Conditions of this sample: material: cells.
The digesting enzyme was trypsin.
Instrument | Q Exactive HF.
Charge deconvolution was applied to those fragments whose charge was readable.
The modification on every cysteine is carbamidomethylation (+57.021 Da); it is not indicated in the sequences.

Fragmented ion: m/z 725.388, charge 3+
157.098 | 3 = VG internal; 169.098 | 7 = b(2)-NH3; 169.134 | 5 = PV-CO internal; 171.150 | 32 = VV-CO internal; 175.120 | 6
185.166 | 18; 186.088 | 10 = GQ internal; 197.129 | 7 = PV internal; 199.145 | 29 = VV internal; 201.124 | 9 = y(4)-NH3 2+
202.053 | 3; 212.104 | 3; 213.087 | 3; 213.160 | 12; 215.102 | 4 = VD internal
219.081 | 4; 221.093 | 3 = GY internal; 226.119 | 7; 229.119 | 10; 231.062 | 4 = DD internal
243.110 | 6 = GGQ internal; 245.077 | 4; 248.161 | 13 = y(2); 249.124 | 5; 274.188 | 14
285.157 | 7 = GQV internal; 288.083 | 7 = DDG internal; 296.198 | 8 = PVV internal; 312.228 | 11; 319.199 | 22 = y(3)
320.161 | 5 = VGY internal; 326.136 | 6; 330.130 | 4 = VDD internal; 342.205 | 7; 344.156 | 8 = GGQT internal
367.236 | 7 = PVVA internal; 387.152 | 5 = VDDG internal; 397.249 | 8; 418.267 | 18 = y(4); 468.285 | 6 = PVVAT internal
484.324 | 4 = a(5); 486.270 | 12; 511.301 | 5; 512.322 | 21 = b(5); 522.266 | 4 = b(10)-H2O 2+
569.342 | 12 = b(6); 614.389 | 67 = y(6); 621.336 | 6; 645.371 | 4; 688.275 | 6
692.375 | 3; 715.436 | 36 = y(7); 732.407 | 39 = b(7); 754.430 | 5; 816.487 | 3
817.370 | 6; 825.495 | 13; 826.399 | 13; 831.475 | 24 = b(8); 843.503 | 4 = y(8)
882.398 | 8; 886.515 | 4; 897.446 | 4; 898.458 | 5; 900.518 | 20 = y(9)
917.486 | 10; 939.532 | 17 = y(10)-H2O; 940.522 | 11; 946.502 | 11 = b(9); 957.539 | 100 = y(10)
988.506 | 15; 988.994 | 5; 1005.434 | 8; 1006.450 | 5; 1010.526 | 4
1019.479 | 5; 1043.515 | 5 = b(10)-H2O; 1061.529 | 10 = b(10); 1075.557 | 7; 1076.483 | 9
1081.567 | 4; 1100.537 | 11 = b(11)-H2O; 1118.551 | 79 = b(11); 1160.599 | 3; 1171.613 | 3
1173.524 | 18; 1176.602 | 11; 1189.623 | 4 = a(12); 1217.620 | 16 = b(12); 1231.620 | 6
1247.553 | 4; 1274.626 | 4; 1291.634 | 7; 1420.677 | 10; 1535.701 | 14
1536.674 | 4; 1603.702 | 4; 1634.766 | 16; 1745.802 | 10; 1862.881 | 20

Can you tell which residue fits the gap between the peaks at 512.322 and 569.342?
The separation is 57.020, consistent with glycine (G) at residue mass 57.021.

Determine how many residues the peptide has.
The peptide has 22 residues.

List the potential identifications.
KGQVVGYVDDGVGGQTPVVATK (near certain)

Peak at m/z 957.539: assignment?
The peak at m/z 957.539 is the ion y(10), which here means the last 10 residues (GGQTPVVATK), charge 1+.

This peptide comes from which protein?
D-alanyl-D-alanine carboxypeptidase DacF (dacF, A0ABY3Z4N3), residues 856 to 877.

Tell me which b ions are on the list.
b5, b6, b7, b8, b9, b10, b11 and b12.